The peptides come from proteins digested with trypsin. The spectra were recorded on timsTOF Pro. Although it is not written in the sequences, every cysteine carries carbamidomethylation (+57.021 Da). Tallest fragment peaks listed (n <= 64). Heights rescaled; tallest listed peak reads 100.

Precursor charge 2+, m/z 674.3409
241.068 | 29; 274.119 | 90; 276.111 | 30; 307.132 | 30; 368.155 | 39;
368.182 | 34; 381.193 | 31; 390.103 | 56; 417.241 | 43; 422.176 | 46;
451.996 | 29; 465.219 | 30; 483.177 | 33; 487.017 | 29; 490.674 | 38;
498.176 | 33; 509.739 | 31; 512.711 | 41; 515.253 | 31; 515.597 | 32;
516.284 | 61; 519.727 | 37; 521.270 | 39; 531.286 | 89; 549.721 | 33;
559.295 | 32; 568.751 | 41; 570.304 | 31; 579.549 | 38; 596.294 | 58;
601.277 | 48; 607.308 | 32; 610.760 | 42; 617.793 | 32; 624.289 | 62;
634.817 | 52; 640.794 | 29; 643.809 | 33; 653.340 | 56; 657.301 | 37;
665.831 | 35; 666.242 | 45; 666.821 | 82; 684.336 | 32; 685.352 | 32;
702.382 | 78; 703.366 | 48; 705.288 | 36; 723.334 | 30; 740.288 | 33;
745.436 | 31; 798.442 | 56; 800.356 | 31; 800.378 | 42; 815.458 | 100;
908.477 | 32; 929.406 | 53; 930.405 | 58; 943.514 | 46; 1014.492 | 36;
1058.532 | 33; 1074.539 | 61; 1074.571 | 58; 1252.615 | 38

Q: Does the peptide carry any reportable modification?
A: Yes, it has carbamylation on K6.

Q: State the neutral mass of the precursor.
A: 1346.667 Da = 2 × (m/z − 1.00728).

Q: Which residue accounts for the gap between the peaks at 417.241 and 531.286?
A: The distance between the peaks is 114.045, which fits the residue mass of asparagine (N), 114.043.

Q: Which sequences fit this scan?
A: LCMQIK[Carbamyl]NLER
How sure: good

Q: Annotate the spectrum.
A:
m/z 417.241: y3
m/z 531.286: y4
m/z 702.382: y5
m/z 815.458: y6
m/z 943.514: y7
m/z 1074.571: y8
m/z 617.793: y9++
m/z 274.119: b2
m/z 685.352: y5-NH3
m/z 798.442: y6-NH3
m/z 800.378: b6-NH3
m/z 665.831: p-NH3++